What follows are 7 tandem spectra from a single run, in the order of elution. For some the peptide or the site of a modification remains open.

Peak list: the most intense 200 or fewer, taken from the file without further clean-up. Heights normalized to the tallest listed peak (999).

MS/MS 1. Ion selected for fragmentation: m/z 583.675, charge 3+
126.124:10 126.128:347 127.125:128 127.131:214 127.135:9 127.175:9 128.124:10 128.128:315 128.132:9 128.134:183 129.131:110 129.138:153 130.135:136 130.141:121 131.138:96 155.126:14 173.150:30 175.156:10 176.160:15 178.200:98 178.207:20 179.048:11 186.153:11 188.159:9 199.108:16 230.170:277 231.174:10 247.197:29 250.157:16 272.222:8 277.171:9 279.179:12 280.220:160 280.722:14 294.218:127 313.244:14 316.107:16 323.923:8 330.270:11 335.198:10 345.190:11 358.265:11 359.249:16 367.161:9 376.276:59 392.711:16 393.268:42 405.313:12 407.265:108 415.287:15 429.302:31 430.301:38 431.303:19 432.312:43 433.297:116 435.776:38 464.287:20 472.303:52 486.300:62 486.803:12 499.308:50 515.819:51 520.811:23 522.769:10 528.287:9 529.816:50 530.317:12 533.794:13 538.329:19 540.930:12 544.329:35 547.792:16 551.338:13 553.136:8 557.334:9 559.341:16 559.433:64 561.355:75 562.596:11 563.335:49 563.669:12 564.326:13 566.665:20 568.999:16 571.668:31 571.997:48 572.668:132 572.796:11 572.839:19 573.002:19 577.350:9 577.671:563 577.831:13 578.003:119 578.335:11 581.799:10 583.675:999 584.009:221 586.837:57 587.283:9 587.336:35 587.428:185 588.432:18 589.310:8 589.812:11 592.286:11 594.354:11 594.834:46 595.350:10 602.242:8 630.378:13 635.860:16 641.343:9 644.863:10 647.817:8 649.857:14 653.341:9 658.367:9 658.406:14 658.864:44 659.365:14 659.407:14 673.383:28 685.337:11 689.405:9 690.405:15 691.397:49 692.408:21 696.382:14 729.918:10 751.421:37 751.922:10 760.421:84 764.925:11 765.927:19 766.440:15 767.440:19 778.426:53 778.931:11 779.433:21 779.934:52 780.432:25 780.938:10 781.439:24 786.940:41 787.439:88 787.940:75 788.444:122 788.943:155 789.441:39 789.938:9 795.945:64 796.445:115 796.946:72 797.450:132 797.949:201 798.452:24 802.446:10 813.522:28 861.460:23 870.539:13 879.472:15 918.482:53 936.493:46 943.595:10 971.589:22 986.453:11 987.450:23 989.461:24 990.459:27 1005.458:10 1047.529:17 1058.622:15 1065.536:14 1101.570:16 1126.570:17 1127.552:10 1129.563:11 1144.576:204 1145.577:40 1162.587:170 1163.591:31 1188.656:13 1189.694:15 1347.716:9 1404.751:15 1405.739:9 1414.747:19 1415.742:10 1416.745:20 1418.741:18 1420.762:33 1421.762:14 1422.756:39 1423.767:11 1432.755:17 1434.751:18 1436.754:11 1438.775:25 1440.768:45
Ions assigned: no assignments
Top hit: none found
Measured neutral mass: 1748.003 Da

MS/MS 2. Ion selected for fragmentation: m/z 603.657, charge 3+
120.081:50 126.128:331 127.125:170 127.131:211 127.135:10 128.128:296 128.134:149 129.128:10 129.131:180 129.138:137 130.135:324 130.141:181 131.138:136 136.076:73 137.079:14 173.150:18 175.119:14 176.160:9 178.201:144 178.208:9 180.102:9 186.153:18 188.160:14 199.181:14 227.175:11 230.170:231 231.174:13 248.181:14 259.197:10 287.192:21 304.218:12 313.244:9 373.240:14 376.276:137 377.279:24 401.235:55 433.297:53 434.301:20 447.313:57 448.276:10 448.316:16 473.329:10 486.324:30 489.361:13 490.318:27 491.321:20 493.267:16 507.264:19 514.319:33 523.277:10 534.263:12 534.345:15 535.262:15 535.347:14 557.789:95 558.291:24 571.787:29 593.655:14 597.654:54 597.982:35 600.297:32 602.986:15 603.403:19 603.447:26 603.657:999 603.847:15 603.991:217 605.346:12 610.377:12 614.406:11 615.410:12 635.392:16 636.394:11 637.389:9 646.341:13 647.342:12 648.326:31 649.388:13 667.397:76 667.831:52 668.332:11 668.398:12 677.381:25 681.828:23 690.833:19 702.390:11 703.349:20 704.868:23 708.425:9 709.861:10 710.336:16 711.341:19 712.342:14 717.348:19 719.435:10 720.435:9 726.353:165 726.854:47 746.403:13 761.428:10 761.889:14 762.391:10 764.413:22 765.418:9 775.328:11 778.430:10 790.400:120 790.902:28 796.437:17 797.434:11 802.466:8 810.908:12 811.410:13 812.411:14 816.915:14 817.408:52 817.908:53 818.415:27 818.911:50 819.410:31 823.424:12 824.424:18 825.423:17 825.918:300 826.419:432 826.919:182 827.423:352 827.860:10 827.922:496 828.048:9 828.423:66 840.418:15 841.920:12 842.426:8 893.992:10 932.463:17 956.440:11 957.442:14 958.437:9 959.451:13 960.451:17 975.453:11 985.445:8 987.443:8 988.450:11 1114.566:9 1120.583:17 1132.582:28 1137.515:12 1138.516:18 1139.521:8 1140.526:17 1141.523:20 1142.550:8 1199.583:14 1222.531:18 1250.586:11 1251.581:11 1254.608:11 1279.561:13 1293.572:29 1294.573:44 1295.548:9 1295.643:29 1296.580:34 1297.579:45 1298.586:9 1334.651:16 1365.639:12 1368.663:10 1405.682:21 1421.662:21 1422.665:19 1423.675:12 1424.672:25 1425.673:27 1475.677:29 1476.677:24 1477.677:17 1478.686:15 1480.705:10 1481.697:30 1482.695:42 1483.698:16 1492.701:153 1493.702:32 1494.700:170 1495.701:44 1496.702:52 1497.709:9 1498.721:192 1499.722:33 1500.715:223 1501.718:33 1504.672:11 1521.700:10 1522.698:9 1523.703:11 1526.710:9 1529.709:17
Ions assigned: 376.276 -> y1 +K(+229.16), 447.313 -> y2 +A, 610.377 -> y3 +Y, 667.397 -> y4 +G, 932.463 -> y6 +NE(+21.98), 523.277 -> y7^2 +L, 1132.582 -> y8 +S, 1295.643 -> y9 +Y, 648.326 -> y9^2, 704.868 -> y10^2 +I, 761.889 -> y11^2 +N, 287.192 -> b1 +(+229.16)-G, 401.235 -> b2 +N, 514.319 -> b3 +I, 677.381 -> b4 +Y, 764.413 -> b5 +S, 1199.583 -> b9, 649.388 -> y4-H2O, 1114.566 -> y8-H2O, 557.789 -> y8-H2O^2, 746.403 -> b5-H2O, 259.197 -> a1, 373.240 -> a2, 486.324 -> a3, 597.654 -> p-H2O^3, 603.657 -> p^3, 136.076 -> Imm-Y, 230.170 -> cleaved tag, 126.128 -> reporter, 127.125 -> reporter, 127.131 -> reporter, 127.135 -> reporter, 128.128 -> reporter, 128.134 -> reporter, 129.128 -> reporter, 129.131 -> reporter, 129.138 -> reporter, 130.135 -> reporter, 130.141 -> reporter, 131.138 -> reporter, 137.079 -> Imm-Y+i, 231.174 -> cleaved tag+i, 377.279 -> y1+i, 448.316 -> y2+i, 558.291 -> y8-H2O^2+i, 603.991 -> p^3+i, 668.398 -> y4+i, 762.391 -> y11^2+i, 765.418 -> b5+i
Top hit: (+229.16)-GNIYSLNEGYAK(+229.16) and a sodium ion in place of a proton (+21.982 Da), position not fixed by the fragments (0.90)
Measured neutral mass: 1807.949 Da

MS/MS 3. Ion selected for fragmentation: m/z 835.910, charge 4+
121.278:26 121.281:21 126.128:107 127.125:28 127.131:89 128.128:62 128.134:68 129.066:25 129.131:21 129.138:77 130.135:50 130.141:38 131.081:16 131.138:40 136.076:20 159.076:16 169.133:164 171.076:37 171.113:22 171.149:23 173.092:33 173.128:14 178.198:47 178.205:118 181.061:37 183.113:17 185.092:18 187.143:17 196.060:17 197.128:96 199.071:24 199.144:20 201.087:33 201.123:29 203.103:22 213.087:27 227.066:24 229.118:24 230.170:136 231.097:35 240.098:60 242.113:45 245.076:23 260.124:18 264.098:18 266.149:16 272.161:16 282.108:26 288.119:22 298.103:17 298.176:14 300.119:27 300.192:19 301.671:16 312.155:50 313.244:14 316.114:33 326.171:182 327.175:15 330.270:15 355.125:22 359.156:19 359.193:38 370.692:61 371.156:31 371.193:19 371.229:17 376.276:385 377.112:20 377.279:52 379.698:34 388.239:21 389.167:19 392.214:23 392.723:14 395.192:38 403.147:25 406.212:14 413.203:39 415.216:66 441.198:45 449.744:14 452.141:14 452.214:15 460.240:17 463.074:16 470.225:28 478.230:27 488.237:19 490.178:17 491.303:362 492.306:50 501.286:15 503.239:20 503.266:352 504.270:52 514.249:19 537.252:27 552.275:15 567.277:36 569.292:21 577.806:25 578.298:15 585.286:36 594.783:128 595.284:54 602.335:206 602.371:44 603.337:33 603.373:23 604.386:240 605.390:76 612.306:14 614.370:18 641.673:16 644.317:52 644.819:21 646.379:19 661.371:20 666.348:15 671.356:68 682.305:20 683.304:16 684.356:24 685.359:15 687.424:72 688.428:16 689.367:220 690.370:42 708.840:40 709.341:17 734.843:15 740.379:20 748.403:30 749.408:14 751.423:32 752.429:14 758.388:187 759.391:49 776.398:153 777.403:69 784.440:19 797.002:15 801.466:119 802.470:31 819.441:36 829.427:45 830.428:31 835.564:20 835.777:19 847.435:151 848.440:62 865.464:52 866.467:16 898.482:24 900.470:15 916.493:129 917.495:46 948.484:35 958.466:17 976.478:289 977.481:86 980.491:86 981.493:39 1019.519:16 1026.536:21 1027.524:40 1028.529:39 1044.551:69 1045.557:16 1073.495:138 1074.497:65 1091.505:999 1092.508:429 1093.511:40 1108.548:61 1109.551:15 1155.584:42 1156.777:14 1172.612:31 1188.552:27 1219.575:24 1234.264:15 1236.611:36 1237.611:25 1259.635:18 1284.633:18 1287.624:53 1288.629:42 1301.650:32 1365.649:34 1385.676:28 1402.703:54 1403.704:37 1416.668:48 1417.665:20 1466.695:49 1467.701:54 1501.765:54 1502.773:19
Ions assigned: 376.276 -> y1 +K(+229.16), 491.303 -> y2 +D, 604.386 -> y3 +I, 751.423 -> y4 +M(+15.99), 865.464 -> y5 +N, 980.491 -> y6 +D, 1108.548 -> y7 +Q, 1236.611 -> y8 +Q, 1365.649 -> y9 +E, 1466.695 -> y10 +T, 388.239 -> b2 +(+229.16)-GT, 503.266 -> b3 +D, 602.335 -> b4 +V, 689.367 -> b5 +S, 776.398 -> b6 +S, 847.435 -> b7 +A, 976.478 -> b8 +E, 1091.505 -> b9 +D, 1188.552 -> b10 +P, 1287.624 -> b11 +V, 1416.668 -> b12 +E, 687.424 -> y4-CH4SO, 801.466 -> y5-CH4SO, 916.493 -> y6-CH4SO, 1044.551 -> y7-CH4SO, 1172.612 -> y8-CH4SO, 1219.575 -> y8-NH3, 1301.650 -> y9-CH4SO, 1402.703 -> y10-CH4SO, 1501.765 -> y11-CH4SO, 1467.701 -> y25-H2O^2, 671.356 -> b5-H2O, 758.388 -> b6-H2O, 829.427 -> b7-H2O, 958.466 -> b8-H2O, 1073.495 -> b9-H2O, 661.371 -> a5, 748.403 -> a6, 819.441 -> a7, 948.484 -> a8, 1259.635 -> a11, 131.081 -> int. SA-CO, 159.076 -> int. SA, 169.133 -> int. PV-CO, 171.113 -> int. AV, 171.149 -> int. VV-CO, 173.092 -> int. TA, 173.128 -> int. VT-CO, 183.113 -> int. VT-H2O, 185.092 -> int. DP-CO, 197.128 -> int. PV, 199.144 -> int. VV, 201.087 -> int. AE, 201.123 -> int. VT, 203.103 -> int. TE-CO, 213.087 -> int. DP, 227.066 -> int. ED-H2O, 229.118 -> int. VE, 231.097 -> int. TE, 242.113 -> int. STA-H2O, 245.076 -> int. ED, 260.124 -> int. STA, 272.161 -> int. TAV, 288.119 -> int. SAE, 298.103 -> int. AED-H2O, 300.192 -> int. VVT, 312.155 -> int. DPV, 316.114 -> int. AED, 326.171 -> int. PVE, 359.156 -> int. TEQ, 359.193 -> int. STAV, 371.229 -> int. TAVV, 377.112 -> int. DNM(+15.99), 389.167 -> int. DVSS, 403.147 -> int. SAED, 413.203 -> int. PVES, 441.198 -> int. EDPV, 514.249 -> int. PVEST, 585.286 -> int. PVESTA, 230.170 -> cleaved tag, 126.128 -> reporter, 127.125 -> reporter, 127.131 -> reporter, 128.128 -> reporter, 128.134 -> reporter, 129.131 -> reporter, 129.138 -> reporter, 130.135 -> reporter, 130.141 -> reporter, 131.138 -> reporter, 327.175 -> int. PVE+i, 377.279 -> y1+i, 492.306 -> y2+i, 504.270 -> b3+i, 603.337 -> b4+i, 605.390 -> y3+i, 688.428 -> y4-CH4SO+i, 690.370 -> b5+i, 749.408 -> a6+i, 752.429 -> y4+i, 759.391 -> b6-H2O+i, 777.403 -> b6+i, 802.470 -> y5-CH4SO+i, 830.428 -> b7-H2O+i, 848.440 -> b7+i, 866.467 -> y5+i, 917.495 -> y6-CH4SO+i, 977.481 -> b8+i, 981.493 -> y6+i, 1045.557 -> y7-CH4SO+i, 1074.497 -> b9-H2O+i, 1092.508 -> b9+i, 1093.511 -> b9+2i, 1109.551 -> y7+i, 1237.611 -> y8+i, 1288.629 -> b11+i, 1403.704 -> y10-CH4SO+i, 1417.665 -> b12+i, 1502.773 -> y11-CH4SO+i
Top hit: (+229.16)-GTDVSSAEDPVESTAVVTEQQDNM(+15.99)IDK(+229.16) via the M+1 peak (0.99)
Calculated monoisotopic mass: 3338.6077 Da
Measured neutral mass: 3339.611 Da (M+1 peak)

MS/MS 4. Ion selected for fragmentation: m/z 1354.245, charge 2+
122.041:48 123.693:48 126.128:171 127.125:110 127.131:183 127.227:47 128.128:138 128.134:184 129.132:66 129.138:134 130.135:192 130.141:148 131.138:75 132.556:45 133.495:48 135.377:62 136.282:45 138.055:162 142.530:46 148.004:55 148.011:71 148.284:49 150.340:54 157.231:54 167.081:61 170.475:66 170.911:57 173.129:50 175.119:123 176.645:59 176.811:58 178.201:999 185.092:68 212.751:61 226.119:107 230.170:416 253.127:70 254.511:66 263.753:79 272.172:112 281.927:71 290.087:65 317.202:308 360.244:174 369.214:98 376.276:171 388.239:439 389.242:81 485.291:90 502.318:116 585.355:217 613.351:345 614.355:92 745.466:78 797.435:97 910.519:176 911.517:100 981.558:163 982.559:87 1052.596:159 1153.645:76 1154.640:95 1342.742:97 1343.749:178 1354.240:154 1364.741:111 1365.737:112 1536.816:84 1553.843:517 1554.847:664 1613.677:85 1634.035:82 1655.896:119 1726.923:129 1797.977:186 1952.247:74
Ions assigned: 175.119 -> y1 +R, 272.172 -> y2 +P, 1342.742 -> y13, 1553.843 -> y15 +PN, 317.202 -> b1 +(+229.16)-S, 388.239 -> b2 +A, 485.291 -> b3 +P, 613.351 -> b4 +Q, 797.435 -> b6 +PS, 910.519 -> b7 +L, 981.558 -> b8 +A, 1052.596 -> b9 +A, 1153.645 -> b10 +T, 1364.741 -> b12 +PN, 1536.816 -> y15-NH3, 360.244 -> a2, 585.355 -> a4, 226.119 -> int. PGA, 369.214 -> int. PSLA, 230.170 -> cleaved tag, 126.128 -> reporter, 127.125 -> reporter, 127.131 -> reporter, 128.128 -> reporter, 128.134 -> reporter, 129.132 -> reporter, 129.138 -> reporter, 130.135 -> reporter, 130.141 -> reporter, 131.138 -> reporter, 389.242 -> b2+i, 614.355 -> b4+i, 911.517 -> b7+i, 982.559 -> b8+i, 1154.640 -> b10+i, 1343.749 -> y13+i, 1365.737 -> b12+i, 1554.847 -> y15+i
Top hit: (+229.16)-SAPQPSLAATPNPGASQVYAALLPR via the M+1 peak (0.99)
Calculated monoisotopic mass: 2705.4704 Da
Measured neutral mass: 2706.475 Da (M+1 peak)

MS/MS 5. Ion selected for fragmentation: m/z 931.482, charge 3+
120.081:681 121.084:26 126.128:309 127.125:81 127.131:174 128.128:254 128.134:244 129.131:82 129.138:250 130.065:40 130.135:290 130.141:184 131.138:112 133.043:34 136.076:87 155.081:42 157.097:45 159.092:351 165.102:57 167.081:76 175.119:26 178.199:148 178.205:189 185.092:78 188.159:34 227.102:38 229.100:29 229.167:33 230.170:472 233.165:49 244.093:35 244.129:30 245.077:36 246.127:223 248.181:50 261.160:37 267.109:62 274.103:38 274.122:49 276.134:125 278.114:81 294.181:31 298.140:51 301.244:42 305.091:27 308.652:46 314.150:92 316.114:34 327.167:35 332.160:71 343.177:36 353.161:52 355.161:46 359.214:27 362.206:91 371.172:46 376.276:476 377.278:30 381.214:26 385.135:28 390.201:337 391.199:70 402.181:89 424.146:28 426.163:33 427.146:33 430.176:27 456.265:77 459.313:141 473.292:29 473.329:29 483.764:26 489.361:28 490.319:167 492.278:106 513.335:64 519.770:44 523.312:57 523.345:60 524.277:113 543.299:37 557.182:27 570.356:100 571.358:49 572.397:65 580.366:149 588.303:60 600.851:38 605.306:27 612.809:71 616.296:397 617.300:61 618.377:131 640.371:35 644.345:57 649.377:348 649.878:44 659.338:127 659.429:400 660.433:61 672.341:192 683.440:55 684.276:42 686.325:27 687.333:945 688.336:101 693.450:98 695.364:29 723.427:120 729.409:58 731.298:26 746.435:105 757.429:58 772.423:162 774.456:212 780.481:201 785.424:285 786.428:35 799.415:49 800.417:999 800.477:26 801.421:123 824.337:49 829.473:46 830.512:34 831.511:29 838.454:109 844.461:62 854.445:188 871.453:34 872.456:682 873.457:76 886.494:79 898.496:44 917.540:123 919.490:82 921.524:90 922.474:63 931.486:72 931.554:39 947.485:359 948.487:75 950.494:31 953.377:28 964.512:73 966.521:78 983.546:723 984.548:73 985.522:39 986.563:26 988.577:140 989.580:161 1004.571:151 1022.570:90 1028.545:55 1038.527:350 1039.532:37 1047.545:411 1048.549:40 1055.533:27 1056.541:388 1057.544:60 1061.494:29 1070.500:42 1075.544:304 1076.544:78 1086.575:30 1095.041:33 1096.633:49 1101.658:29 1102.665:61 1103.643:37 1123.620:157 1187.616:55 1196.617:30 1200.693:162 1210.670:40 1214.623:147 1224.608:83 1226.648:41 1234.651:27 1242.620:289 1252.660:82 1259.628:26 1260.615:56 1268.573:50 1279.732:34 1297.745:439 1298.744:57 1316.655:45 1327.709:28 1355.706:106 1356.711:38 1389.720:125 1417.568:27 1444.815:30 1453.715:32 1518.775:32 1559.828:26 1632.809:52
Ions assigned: 376.276 -> y1 +K(+229.16), 490.319 -> y2 +N, 618.377 -> y3 +Q, 746.435 -> y4 +Q, 950.494 -> y6 +GM(+15.99), 1047.545 -> y7 +P, 524.277 -> y7^2, 456.265 -> b2 +(+229.16)-PE, 543.299 -> b3 +S, 672.341 -> b4 +E, 785.424 -> b5 +L, 872.456 -> b6 +S, 1056.541 -> b8 +PS, 1242.620 -> b9 +W, 1355.706 -> b10 +I, 1518.775 -> b11 +Y, 1632.809 -> b12 +N, 473.292 -> y2-NH3, 729.409 -> y4-NH3, 829.473 -> y5-CH4SO, 886.494 -> y6-CH4SO, 983.546 -> y7-CH4SO, 492.278 -> y7-CH4SO^2, 1096.633 -> y8-CH4SO, 1210.670 -> y9-CH4SO, 854.445 -> b6-H2O, 1038.527 -> b8-H2O, 1224.608 -> b9-H2O, 644.345 -> a4, 757.429 -> a5, 844.461 -> a6, 1028.545 -> a8, 1214.623 -> a9, 1327.709 -> a10, 931.486 -> p^3, 353.161 -> int. PSW-H2O, 371.172 -> int. PSW, 391.199 -> int. IYN, 430.176 -> int. PGM(+15.99)Q, 136.076 -> Imm-Y, 159.092 -> Imm-W, 230.170 -> cleaved tag, 126.128 -> reporter, 127.125 -> reporter, 127.131 -> reporter, 128.128 -> reporter, 128.134 -> reporter, 129.131 -> reporter, 129.138 -> reporter, 130.135 -> reporter, 130.141 -> reporter, 131.138 -> reporter, 377.278 -> y1+i, 786.428 -> b5+i, 873.457 -> b6+i, 984.548 -> y7-CH4SO+i, 1039.532 -> b8-H2O+i, 1048.549 -> y7+i, 1057.544 -> b8+i, 1356.711 -> b10+i
Top hit: (+229.16)-PESELSPSWIYNLPGM(+15.99)QQNK(+229.16) (0.85); or (+229.16)-PESELSPSWIYNLP(+15.99)GMQQNK(+229.16) (0.15)
Calculated monoisotopic mass: 2791.4257 Da
Measured neutral mass: 2791.424 Da

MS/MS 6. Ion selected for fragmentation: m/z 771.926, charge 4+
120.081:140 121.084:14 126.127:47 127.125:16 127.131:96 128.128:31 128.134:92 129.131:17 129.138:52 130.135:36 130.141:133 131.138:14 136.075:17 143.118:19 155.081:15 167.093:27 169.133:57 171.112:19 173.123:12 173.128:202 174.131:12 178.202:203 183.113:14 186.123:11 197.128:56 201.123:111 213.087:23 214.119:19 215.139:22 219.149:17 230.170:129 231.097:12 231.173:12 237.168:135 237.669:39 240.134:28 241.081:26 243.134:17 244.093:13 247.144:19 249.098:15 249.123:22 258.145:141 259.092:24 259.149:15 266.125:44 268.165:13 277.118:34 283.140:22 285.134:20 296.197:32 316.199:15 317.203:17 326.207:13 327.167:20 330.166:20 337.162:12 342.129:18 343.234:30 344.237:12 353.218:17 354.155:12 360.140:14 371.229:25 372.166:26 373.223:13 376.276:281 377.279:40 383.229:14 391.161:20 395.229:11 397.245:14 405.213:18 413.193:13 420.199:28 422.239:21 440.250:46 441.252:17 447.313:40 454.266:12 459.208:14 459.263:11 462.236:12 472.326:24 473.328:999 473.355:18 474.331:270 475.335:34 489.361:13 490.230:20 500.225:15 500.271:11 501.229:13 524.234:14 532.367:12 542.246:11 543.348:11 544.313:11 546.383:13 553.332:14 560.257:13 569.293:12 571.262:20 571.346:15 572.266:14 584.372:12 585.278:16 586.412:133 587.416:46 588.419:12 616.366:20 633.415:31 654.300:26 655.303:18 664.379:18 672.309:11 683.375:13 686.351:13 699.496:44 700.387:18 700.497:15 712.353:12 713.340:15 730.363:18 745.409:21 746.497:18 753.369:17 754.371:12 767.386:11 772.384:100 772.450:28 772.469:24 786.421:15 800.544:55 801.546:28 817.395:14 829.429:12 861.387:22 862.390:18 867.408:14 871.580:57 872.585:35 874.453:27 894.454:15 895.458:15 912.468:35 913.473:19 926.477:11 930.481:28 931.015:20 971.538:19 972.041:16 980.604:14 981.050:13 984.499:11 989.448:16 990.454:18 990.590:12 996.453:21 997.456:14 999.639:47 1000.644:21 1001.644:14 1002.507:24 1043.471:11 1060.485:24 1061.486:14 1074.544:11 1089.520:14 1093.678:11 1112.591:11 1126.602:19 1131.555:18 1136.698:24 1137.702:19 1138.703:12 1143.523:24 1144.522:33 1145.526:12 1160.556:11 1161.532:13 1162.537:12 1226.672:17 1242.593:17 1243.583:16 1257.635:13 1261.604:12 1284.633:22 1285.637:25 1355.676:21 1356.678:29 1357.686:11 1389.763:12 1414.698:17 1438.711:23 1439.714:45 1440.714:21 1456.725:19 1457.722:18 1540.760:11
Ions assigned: 376.276 -> y1 +K(+229.16), 473.328 -> y2 +P, 237.168 -> y2^2, 586.412 -> y3 +L, 699.496 -> y4 +I, 800.544 -> y5 +T, 871.580 -> y6 +A, 999.639 -> y7 +Q, 1136.698 -> y8 +H, 201.123 -> b2 +SL, 258.145 -> b3 +G, 371.229 -> b4 +L, 571.346 -> b6 +SL, 700.387 -> b7 +E, 829.429 -> b8 +E, 930.481 -> b9 +T, 1126.602 -> b11 +PV, 971.538 -> y15-NH3^2, 183.113 -> b2-H2O, 240.134 -> b3-H2O, 353.218 -> b4-H2O, 440.250 -> b5-H2O, 553.332 -> b6-H2O, 912.468 -> b9-H2O, 173.128 -> a2, 343.234 -> a4, 543.348 -> a6, 143.118 -> int. LG-CO, 169.133 -> int. PV-CO, 171.112 -> int. LG, 186.123 -> int. NV-CO, 197.128 -> int. PV, 213.087 -> int. ET-H2O, 214.119 -> int. NV, 215.139 -> int. TI, 219.149 -> int. VF-CO, 231.097 -> int. ET, 241.081 -> int. EE-H2O, 243.134 -> int. LE, 244.093 -> int. EN, 247.144 -> int. VF, 249.123 -> int. FE-CO, 259.092 -> int. EE, 266.125 -> int. HQ, 277.118 -> int. FE, 285.134 -> int. FH, 296.197 -> int. PVV, 330.166 -> int. SLE, 337.162 -> int. HQA, 342.129 -> int. EET-H2O, 354.155 -> int. SFH-H2O, 360.140 -> int. EET, 372.166 -> int. SFH, 391.161 -> int. FEN, 397.245 -> int. TPVV, 413.193 -> int. FHQ, 459.208 -> int. SLEE, 490.230 -> int. VFEN, 500.225 -> int. SFHQ, 686.351 -> int. PVVFEN, 120.081 -> Imm-F, 230.170 -> cleaved tag, 126.127 -> reporter, 127.125 -> reporter, 127.131 -> reporter, 128.128 -> reporter, 128.134 -> reporter, 129.131 -> reporter, 129.138 -> reporter, 130.135 -> reporter, 130.141 -> reporter, 131.138 -> reporter, 121.084 -> Imm-F+i, 174.131 -> a2+i, 231.173 -> cleaved tag+i, 237.669 -> y2^2+i, 259.149 -> b3+i, 344.237 -> a4+i, 377.279 -> y1+i, 441.252 -> b5-H2O+i, 474.331 -> y2+i, 475.335 -> y2+2i, 587.416 -> y3+i, 588.419 -> y3+2i, 700.497 -> y4+i, 801.546 -> y5+i, 872.585 -> y6+i, 913.473 -> b9-H2O+i, 972.041 -> y15-NH3^2+i, 1000.644 -> y7+i, 1001.644 -> y7+2i, 1137.702 -> y8+i, 1138.703 -> y8+2i
Top hit: SLGLSLEETPVVFENVSFHQATILPK(+229.16) (0.99)
Calculated monoisotopic mass: 3083.6746 Da
Measured neutral mass: 3083.675 Da

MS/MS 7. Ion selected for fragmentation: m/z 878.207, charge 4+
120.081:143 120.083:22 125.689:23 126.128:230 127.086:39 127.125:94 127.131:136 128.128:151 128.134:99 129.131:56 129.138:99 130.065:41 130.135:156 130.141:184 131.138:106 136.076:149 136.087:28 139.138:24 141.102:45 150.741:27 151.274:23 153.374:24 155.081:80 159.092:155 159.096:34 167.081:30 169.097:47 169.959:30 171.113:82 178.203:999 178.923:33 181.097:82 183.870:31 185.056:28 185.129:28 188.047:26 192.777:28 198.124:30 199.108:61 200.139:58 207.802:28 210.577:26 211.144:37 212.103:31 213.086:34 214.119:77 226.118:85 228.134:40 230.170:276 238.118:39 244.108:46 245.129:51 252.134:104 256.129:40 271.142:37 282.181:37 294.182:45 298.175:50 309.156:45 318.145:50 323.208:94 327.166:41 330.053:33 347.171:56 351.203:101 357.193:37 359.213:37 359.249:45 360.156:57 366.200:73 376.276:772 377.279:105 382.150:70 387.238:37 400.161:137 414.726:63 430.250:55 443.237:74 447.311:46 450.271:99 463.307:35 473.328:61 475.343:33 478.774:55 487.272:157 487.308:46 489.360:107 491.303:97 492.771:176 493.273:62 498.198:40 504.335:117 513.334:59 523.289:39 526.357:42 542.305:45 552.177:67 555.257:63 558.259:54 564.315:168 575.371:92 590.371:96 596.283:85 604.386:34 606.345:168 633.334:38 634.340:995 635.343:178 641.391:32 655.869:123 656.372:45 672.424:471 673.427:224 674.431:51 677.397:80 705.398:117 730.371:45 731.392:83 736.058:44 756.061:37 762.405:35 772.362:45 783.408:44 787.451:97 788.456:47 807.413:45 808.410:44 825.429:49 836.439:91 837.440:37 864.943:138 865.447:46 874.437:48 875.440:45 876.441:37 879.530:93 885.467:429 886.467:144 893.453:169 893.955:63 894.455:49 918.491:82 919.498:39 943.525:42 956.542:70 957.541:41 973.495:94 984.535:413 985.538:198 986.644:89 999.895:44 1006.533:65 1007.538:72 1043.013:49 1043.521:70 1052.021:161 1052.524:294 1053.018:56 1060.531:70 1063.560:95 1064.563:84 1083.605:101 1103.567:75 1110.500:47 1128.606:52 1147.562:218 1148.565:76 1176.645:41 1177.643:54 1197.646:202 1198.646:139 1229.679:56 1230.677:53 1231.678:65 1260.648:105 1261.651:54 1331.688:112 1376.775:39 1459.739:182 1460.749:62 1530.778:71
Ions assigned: 376.276 -> y1 +K(+229.16), 504.335 -> y2 +Q, 575.371 -> y3 +A, 672.424 -> y4 +P, 787.451 -> y5 +D, 918.491 -> y6 +M, 1229.679 -> y9 +PTI, 400.161 -> b3 +DFH, 596.283 -> b5 +PV, 347.171 -> b6^2 +P, 893.453 -> b8 +SI, 1006.533 -> b9 +I, 1063.560 -> b10 +G, 1176.645 -> b11 +I, 359.249 -> y1-NH3, 487.308 -> y2-NH3, 382.150 -> b3-H2O, 294.182 -> int. PVP, 298.175 -> int. PSI, 357.193 -> int. GWI, 360.156 -> int. IMD, 558.259 -> int. PTIMD, 120.081 -> Imm-F, 136.076 -> Imm-Y, 159.092 -> Imm-W, 230.170 -> cleaved tag, 126.128 -> reporter, 127.125 -> reporter, 127.131 -> reporter, 128.128 -> reporter, 128.134 -> reporter, 129.131 -> reporter, 129.138 -> reporter, 130.135 -> reporter, 130.141 -> reporter, 131.138 -> reporter, 377.279 -> y1+i, 673.427 -> y4+i, 674.431 -> y4+2i, 788.456 -> y5+i, 894.455 -> b8+i, 919.498 -> y6+i, 1007.538 -> b9+i, 1064.563 -> b10+i, 1177.643 -> b11+i, 1230.677 -> y9+i, 1231.678 -> y9+2i
Top hit: DFHPVPSIIGINNDEYGWILPTIMDPAQK(+229.16) (0.90)
Calculated monoisotopic mass: 3508.7904 Da
Measured neutral mass: 3508.799 Da

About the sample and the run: The biological material was derived from Mus musculus. Sample conditions: run type: fraction series; material: liver; genotype: Hlcs floxed; time: 24 h fasted; tmt mix: eGFP-injected control and iCre-injected Hlcs liver knockout; fraction: 6. The digesting enzyme was trypsin. For these measurements the instrument was Orbitrap Fusion Lumos and fragmentation was done by HCD.